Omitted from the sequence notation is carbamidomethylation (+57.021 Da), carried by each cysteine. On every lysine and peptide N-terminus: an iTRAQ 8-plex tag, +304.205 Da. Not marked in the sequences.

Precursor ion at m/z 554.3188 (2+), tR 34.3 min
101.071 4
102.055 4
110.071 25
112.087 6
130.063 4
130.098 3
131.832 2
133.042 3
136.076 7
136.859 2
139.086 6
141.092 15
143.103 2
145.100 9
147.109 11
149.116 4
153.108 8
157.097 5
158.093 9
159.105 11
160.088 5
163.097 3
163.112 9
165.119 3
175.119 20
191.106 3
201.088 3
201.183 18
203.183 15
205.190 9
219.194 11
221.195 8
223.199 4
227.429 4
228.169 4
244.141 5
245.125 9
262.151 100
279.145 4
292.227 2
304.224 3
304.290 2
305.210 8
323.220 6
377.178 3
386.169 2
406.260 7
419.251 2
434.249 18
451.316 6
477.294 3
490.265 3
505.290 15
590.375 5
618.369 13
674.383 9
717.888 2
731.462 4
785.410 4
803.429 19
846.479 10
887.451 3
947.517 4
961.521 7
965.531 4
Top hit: EALLDSR
Probability: 0.99
Error: -0.7 ppm; Bonds covered: 6 of 6; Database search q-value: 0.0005; Precursor neutral mass: 1106.623 Da; Stretches of unproven order: none
Peaks accounted for: 262.151 y2, 175.119 y1, 434.249 b1, 505.290 b2, 618.369 b3, 846.479 b5, 158.093 y1-NH3, 674.383 y6, 245.125 y2-NH3, 305.210 whole tag, 406.260 a1, 112.087 R-NH3 immonium, 590.375 a3, 244.141 y2-H2O, 102.055 E immonium, 731.462 b4, 490.265 y4, 477.294 a2, 377.178 y3

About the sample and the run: Sample: Capra hircus. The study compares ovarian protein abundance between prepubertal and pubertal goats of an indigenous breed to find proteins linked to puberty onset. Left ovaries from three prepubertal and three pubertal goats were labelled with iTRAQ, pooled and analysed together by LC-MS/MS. Conditions of this sample: strain: Anhui white goat; material: ovary; itraq mix: prepubertal and pubertal ovaries. Digestion protease: trypsin. What were the spectra measured on? Q Exactive HF.